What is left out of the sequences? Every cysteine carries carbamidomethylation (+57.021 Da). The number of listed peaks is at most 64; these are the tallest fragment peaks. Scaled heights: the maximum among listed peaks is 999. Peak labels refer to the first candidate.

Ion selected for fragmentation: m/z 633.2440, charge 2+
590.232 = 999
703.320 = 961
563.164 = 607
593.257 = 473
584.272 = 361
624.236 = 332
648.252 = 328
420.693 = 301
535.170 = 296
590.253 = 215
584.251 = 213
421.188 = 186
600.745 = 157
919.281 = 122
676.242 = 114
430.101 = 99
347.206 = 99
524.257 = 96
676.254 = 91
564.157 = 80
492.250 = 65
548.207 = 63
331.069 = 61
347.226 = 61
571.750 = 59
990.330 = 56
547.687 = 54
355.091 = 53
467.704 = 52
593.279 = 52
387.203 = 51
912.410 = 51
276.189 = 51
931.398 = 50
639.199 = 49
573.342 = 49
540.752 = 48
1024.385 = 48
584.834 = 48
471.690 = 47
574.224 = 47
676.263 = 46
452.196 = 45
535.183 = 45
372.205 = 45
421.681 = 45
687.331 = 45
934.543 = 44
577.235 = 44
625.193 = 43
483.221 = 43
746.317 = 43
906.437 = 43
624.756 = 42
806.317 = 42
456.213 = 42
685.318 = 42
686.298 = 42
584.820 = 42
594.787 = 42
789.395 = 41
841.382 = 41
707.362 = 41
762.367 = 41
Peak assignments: {"y3 +ATR": 347.21, "y4 +Y[+79.9663]": 590.23, "y5 +I": 703.32, "y6^2 +H": 420.69, "y7^2 +A": 456.21, "b4": 563.16, "b5 +I": 676.25, "b6 +Y[+79.9663]": 919.28, "b7 +A": 990.33, "y5-NH3": 686.30, "a4": 535.17, "a5": 648.25, "precursor-H3PO4^2": 584.25, "precursor-H2O^2": 624.24}
Putative peptide: [-17.0265]-QY[+79.9663]AHIY[+79.9663]ATR, confident
PTMs: cyclisation to pyroglutamate on the N-terminus, phosphorylation on Y2 and phosphorylation on Y6 | Calculated monoisotopic mass: 1264.4679 Da | Explained intensity: 55% | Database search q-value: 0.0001 | Neutral mass: 1264.473 Da | Order taken from the database: Q1-Y2, T8-R9

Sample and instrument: Derived from Homo sapiens. Recorded for this sample: strain: HEK293T; material: cell lysate; extract: TiO2 phosphopeptide enrichment. Digest: trypsin.